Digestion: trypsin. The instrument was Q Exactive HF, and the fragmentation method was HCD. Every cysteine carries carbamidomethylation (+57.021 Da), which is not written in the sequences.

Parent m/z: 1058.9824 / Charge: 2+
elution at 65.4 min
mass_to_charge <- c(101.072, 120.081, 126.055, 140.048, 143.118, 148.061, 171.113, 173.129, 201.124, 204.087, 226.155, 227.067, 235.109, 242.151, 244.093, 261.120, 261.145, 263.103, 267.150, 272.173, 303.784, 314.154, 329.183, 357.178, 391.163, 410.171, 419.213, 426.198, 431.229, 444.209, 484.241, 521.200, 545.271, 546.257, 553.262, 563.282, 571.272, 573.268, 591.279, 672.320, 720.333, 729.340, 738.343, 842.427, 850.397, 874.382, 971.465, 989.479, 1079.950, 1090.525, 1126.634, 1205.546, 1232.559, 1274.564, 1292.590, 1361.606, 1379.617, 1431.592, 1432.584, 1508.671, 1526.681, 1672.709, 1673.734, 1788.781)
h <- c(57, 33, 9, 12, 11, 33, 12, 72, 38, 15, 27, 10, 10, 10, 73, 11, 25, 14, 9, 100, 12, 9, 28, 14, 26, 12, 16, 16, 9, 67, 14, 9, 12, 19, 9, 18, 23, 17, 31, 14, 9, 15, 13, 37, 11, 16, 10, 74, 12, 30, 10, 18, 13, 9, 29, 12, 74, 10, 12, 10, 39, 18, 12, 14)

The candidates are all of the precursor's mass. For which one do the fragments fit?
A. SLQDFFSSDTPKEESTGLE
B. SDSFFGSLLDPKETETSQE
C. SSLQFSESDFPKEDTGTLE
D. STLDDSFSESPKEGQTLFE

Selected: A, SLQDFFSSDTPKEESTGLE.

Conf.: confident
Ions assigned: 148.061 [y1 +E] | 261.145 [y2 +L] | 419.213 [y4 +TG] | 989.479 [y9] | 1090.525 [y10 +T] | 1205.546 [y11 +D] | 1292.590 [y12 +S] | 1379.617 [y13 +S] | 1526.681 [y14 +F] | 1673.734 [y15 +F] | 1788.781 [y16 +D] | 201.124 [b2 +SL] | 329.183 [b3 +Q] | 444.209 [b4 +D] | 591.279 [b5 +F] | 738.343 [b6 +F] | 971.465 [y9-H2O] | 1274.564 [y12-H2O] | 1361.606 [y13-H2O] | 1508.671 [y14-H2O] | 426.198 [b4-H2O] | 573.268 [b5-H2O] | 720.333 [b6-H2O] | 173.129 [a2] | 563.282 [a5] | 143.118 [GL-CO internal] | 171.113 [GL internal] | 226.155 [PK internal] | 235.109 [FS internal] | 242.151 [LQ internal] | 244.093 [QD internal] | 263.103 [DF internal] | 357.178 [LQD internal] | 391.163 [QDF internal] | 410.171 [DFF internal] | 484.241 [PKEE internal] | 571.272 [PKEES internal] | 672.320 [PKEEST internal] | 101.072 [imm. Q] | 120.081 [imm. F]